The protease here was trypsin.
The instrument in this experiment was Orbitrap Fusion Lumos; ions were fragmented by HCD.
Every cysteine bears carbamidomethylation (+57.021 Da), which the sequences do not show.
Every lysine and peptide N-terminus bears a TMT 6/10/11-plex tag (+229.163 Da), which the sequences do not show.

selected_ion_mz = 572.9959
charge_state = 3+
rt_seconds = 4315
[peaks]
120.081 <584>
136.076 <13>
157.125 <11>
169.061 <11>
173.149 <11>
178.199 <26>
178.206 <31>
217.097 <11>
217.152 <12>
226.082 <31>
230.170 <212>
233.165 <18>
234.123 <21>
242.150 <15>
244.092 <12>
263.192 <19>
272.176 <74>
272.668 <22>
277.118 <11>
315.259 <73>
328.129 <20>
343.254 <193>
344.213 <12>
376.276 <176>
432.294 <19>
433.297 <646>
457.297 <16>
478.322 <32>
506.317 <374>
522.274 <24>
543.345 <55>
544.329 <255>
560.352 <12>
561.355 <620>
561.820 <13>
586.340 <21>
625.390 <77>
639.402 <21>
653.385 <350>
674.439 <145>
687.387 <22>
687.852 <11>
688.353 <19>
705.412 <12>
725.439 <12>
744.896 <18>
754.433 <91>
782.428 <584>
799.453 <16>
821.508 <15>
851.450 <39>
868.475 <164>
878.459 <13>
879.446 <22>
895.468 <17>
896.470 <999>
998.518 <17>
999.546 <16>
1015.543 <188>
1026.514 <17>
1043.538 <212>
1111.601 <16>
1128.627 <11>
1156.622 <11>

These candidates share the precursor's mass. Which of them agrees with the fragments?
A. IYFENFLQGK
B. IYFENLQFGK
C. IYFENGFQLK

Choice A, IYFENFLQGK. b and y ions with a match: 13 for A, 9 for B and 7 for C.

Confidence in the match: 0.99
Annotation: 376.28 (y1); 433.30 (y2); 217.15 (y2²⁺); 561.36 (y3); 674.44 (y4); 821.51 (y5); 343.25 (b1); 506.32 (b2); 653.39 (b3); 782.43 (b4); 896.47 (b5); 1043.54 (b6); 1156.62 (b7); 543.35 (y3-H2O); 544.33 (y3-NH3); 272.67 (y3-NH3²⁺); 878.46 (b5-H2O); 879.45 (b5-NH3); 1026.51 (b6-NH3); 315.26 (a1); 478.32 (a2); 625.39 (a3); 754.43 (a4); 868.48 (a5); 1015.54 (a6); 1128.63 (a7); 226.08 (EN-H2O internal); 242.15 (LQ internal); 244.09 (EN internal); 277.12 (FE internal); 120.08 (imm F); 136.08 (imm Y); 230.17 (tag ion)